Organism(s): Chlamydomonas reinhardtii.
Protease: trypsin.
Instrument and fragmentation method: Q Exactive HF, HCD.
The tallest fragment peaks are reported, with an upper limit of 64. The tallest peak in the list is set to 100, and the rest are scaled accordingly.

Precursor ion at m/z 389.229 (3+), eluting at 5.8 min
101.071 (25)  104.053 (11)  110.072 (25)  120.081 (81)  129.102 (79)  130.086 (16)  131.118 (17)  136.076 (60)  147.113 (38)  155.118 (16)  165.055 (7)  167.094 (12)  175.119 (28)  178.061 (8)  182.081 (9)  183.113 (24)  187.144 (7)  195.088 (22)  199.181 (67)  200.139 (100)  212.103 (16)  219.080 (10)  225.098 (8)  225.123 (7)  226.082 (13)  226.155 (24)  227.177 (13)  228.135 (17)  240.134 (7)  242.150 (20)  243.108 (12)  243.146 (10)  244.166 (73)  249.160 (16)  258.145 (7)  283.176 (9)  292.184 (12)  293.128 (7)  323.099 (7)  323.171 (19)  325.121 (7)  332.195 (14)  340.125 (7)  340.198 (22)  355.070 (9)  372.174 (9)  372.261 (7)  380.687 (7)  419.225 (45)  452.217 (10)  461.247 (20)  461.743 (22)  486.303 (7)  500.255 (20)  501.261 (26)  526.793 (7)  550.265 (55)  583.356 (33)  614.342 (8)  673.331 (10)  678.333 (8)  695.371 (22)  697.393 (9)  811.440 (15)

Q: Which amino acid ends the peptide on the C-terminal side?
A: That is lysine (K).

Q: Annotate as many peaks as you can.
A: y1 +K 147.113; y2 +P 244.166; y3 +K 372.261; y4 +N 486.303; y5 +P 583.356; y5²⁺ 292.184; y6 +N 697.393; y7 +N 811.440; y9²⁺ +LQ 526.793; b2 +LL 227.177; y1-H2O 129.102; y1-NH3 130.086; y2-H2O 226.155; y8-NH3²⁺ 461.743; a2 199.181; int PNK 340.198; imm Q 101.071

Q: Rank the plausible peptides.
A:
1. LLQNNPNKPK [0.99]